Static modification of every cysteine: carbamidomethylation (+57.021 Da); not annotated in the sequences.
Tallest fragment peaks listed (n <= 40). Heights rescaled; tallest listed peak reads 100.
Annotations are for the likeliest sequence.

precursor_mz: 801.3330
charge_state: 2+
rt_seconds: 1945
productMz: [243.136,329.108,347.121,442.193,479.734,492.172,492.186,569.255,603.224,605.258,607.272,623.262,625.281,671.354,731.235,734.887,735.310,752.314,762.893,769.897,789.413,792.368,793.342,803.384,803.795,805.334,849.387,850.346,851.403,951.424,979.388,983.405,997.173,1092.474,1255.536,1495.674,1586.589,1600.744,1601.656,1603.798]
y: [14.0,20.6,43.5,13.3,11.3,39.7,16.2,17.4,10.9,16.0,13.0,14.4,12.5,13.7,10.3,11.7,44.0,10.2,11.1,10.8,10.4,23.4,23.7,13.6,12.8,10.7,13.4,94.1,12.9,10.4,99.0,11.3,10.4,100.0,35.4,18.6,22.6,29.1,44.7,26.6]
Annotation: y4 (607.272); y5 +Q (735.310); y6 +D (850.346); y7 +E (979.388); y8 +L (1092.474); y9 +Y (1255.536); b4 (347.121); b6 +YL (623.262); b7 +E (752.314); b4-H2O (329.108); b5-H2O (492.172); b6-H2O (605.258); precursor (1601.656)
Possible sequences:
1. SDGSYLEDQDMWR	0.99
Modified residues: none; Chemical formula: C67H96N18O26S; Calculated monoisotopic mass: 1600.6464 Da; Backbone bonds with an ion: 6 of 12; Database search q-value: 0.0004; Protein: Beta-galactosidase (lacZ, Q8X685); Protein positions: 193-205; Precursor neutral mass: 1600.651 Da; Specificity: one end was not made by the enzyme; Order not shown by the fragments: S1-S4, D10-R13

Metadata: Organisms in this study: Saccharomyces cerevisiae and Escherichia coli str. K-12 substr. W3110. Conditions of this sample: extract: newly synthesised protein eluate (amino acid-blocked streptavidin beads). Proteolysis was carried out with trypsin. Acquired on Bruker Daltonics timsTOF series.